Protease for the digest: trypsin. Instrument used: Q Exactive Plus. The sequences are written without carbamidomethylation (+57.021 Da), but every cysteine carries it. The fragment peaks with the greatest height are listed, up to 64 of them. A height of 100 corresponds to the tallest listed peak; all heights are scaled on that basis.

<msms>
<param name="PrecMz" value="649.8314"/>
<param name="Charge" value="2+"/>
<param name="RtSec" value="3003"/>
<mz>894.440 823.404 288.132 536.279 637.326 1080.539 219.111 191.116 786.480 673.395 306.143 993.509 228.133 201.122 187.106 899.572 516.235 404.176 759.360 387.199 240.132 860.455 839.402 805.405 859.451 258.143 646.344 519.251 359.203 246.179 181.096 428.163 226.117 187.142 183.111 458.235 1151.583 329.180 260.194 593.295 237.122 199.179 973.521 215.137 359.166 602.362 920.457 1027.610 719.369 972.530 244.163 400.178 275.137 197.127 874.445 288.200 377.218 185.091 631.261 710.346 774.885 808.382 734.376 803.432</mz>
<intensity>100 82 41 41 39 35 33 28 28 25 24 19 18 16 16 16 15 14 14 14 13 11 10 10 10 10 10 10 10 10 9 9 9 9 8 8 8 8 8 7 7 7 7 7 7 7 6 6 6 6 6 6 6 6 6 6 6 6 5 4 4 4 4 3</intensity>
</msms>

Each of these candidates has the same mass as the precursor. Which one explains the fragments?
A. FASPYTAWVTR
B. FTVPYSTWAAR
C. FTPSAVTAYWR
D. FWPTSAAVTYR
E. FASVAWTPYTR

E; FASVAWTPYTR. Totals of matched b and y ions: 5 for A, 1 for B, 1 for C, 1 for D and 9 for E.

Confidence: high
Peak labels:
187.106,internal SV
191.116,a_2+
219.111,b_2+
240.132,internal ASV-H2O
258.143,internal ASV
288.132,b_3-H2O+
306.143,b_3+
329.180,internal ASVA
359.166,internal AWT
387.199,b_4-H2O+
458.235,b_5-H2O+
519.251,y_4-NH3+
536.279,y_4+
637.326,y_5+
823.404,y_6+
894.440,y_7+
993.509,y_8+
1080.539,y_9+
1151.583,y_10+